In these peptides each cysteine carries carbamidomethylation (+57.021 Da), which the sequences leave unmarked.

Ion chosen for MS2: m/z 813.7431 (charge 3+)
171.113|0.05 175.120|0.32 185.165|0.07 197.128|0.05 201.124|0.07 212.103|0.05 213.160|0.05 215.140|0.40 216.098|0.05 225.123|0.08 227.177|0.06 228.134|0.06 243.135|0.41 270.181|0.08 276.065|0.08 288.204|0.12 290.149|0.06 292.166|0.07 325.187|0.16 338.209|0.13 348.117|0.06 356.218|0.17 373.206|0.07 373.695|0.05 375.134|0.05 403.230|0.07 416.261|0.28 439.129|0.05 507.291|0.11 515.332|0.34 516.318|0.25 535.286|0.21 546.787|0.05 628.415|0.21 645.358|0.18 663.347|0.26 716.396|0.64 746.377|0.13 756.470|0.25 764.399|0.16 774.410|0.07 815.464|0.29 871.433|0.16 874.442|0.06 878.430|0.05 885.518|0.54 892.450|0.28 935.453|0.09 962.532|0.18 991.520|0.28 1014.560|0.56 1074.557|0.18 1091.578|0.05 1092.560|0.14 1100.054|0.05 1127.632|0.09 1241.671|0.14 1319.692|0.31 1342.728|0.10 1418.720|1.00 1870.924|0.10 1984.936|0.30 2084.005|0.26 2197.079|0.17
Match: ELLVDCYKPTEEFVAELLDR - very strong, 99%
Bond coverage: 14 of 19
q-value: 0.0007
Protein: Protein phosphatase 1, regulatory (Inhibitor) subunit 14Bb isoform X1 (ppp1r14bb, A0AC58FXC0)
Position in protein: 96-115
Taxon: Danio rerio
Residues whose order the peaks leave open: E1-L2, C6-K8, P9-E11
Marked peaks: [(175.120, "y1"), (290.149, "y2"), (403.230, "y3"), (516.318, "y4"), (645.358, "y5"), (716.396, "y6"), (815.464, "y7"), (962.532, "y8"), (1091.578, "y9"), (1418.720, "y12"), (935.453, "y15^2"), (1984.936, "y16"), (2084.005, "y17"), (2197.079, "y18"), (243.135, "b2"), (356.218, "b3"), (1074.557, "y9-NH3"), (225.123, "b2-H2O"), (338.209, "b3-H2O"), (215.140, "a2"), (171.113, "int(VA)"), (185.165, "int(LV-CO)"), (213.160, "int(LV)"), (227.177, "int(LL)"), (276.065, "int(DC)"), (292.166, "int(YK)"), (375.134, "int(VDC)"), (439.129, "int(DCY)")]

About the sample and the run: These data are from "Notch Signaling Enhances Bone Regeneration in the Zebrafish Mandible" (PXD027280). Species of origin: Danio rerio. Digestion enzyme: trypsin. Acquisition instrument: Q Exactive HF. These are deconvoluted peaks, so an ion of higher charge, the precursor included, can appear at its 1+ m/z.